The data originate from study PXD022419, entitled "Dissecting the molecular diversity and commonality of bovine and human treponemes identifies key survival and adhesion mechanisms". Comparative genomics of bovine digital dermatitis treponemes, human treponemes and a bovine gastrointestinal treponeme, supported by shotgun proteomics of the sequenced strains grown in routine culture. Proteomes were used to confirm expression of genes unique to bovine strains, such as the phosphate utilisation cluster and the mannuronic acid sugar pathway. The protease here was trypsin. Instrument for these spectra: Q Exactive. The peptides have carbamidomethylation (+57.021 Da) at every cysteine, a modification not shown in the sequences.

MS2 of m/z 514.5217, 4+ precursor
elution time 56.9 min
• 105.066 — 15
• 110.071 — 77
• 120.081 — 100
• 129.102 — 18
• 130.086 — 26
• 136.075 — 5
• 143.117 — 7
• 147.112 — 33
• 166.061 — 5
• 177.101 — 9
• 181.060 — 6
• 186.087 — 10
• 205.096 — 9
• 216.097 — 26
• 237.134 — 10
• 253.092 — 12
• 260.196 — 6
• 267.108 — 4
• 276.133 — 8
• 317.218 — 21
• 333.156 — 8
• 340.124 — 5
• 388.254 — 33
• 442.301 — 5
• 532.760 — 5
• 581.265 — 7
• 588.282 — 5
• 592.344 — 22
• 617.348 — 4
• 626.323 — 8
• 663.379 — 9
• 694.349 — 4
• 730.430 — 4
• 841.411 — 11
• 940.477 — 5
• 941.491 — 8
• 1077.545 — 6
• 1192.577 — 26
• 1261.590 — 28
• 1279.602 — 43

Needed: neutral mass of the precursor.
M = (m/z − 1.00728) × 4 = 2054.058 Da.

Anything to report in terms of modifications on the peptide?
No modification to report.

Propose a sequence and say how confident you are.
1) SQVHELFVHDSLAGFAGIK | confident

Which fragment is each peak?
y1 147.112; y2 260.196; y3 317.218; y4 388.254; y6 592.344; y7 663.379; b2 216.097; b5 581.265; b6 694.349; b7 841.411; b8 940.477; b9 1077.545; b10 1192.577; b11 1279.602; y1-H2O 129.102; y1-NH3 130.086; b11-H2O 1261.590; int(GF-CO) 177.101; int(GF) 205.096; int(VH) 237.134; int(HD) 253.092; int(HE) 267.108; int(AGF) 276.133; int(GFAG) 333.156; int(HDS) 340.124; imm. H 110.071; imm. F 120.081